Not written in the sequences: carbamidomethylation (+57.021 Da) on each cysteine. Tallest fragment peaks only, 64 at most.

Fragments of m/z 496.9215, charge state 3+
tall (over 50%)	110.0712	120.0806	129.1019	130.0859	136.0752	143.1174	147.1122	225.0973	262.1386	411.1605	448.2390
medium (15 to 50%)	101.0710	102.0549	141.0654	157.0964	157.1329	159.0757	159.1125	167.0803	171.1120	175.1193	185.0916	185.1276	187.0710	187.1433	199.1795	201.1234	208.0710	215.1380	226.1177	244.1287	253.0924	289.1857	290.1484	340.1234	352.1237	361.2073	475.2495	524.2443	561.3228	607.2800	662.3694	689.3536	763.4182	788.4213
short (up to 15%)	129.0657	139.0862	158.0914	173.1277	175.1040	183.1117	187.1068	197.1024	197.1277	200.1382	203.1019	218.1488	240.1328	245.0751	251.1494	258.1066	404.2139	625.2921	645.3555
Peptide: SHDALTTTTLSVDK
ID confidence: high
Modifications: none | Theoretical neutral mass: 1487.7468 Da | Share of listed intensity explained: 62% | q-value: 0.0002 | Precursor neutral mass: 1487.743 Da | Stretches of unproven order: S1-H2
Fragment ions:
y1-H2O 129.1019
y1 147.1122
y1-NH3 130.0859
imm(H) 110.0712
b2 225.0973
b4 411.1605
y2 262.1386
y4 448.2390
b5 524.2443
int(LT-CO) 187.1433
y6 662.3694
y5 561.3228
b3 340.1234
int(LT) 215.1380
int(TT-H2O) 185.0916
int(AL) 185.1276
int(AL-CO) 157.1329
b6-H2O 607.2800
int(DA) 187.0710
int(DA-CO) 159.0757
y7 763.4182
y3 361.2073
int(LS) 201.1234
int(HD) 253.0924
int(SV-CO) 159.1125
y2-H2O 244.1287
a2 197.1024
b6 625.2921
int(LT-H2O) 197.1277
int(SV) 187.1068
int(LS-H2O) 183.1117
int(TT) 203.1019
int(LS-CO) 173.1277

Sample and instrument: Cleavage enzyme: trypsin. The mass spectrometer used was Q Exactive HF, with HCD as the fragmentation method.